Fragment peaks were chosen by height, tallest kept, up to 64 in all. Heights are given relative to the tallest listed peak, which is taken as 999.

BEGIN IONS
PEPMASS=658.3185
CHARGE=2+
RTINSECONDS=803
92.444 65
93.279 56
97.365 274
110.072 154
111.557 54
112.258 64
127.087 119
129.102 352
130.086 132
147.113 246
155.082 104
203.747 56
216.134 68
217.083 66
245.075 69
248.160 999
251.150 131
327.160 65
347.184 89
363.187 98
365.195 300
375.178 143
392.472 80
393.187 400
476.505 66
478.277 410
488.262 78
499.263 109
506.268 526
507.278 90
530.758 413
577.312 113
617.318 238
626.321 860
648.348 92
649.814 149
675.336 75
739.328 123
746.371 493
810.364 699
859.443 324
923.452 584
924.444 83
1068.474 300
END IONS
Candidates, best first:
1. GPTHIAAM(+15.99)GTDTK (very high, 99%)
PTMs: oxidation on M8
Elemental formula: C54H90N16O20S
Calculated monoisotopic mass: 1314.6238 Da
Precursor mass error: -1.0 ppm
Share of listed intensity explained: 79%
Backbone bonds with an ion: 9 of 12
Protein: Iminosuccinate reductase (bhcD, A1B8Z0)
Taxon: Paracoccus denitrificans
Residues whose order the peaks leave open: G1-P2, M8-T10
Fragment assignments: {"H immonium": 110.072, "a2+": 127.087, "y1-H2O+": 129.102, "y1-NH3+": 130.086, "y1+": 147.113, "b2+": 155.082, "int. TD": 217.083, "y2+": 248.160, "int. HI": 251.150, "y3+": 363.187, "a4+": 365.195, "b4-H2O+": 375.178, "b4+": 393.187, "a5+": 478.277, "b5-H2O+": 488.262, "b5+": 506.268, "y10++": 530.758, "b6+": 577.312, "parent-CH4SO++": 626.321, "b7+": 648.348, "y7+": 739.328, "y8-CH4SO+": 746.371, "y8+": 810.364, "y9+": 923.452, "b11+": 1068.474}

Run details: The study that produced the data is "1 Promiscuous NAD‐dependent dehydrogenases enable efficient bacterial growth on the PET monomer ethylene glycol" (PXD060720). Sample: Paracoccus denitrificans SD1. Enzyme: trypsin. Fragmentation by HCD; spectra measured on Orbitrap Exploris 480.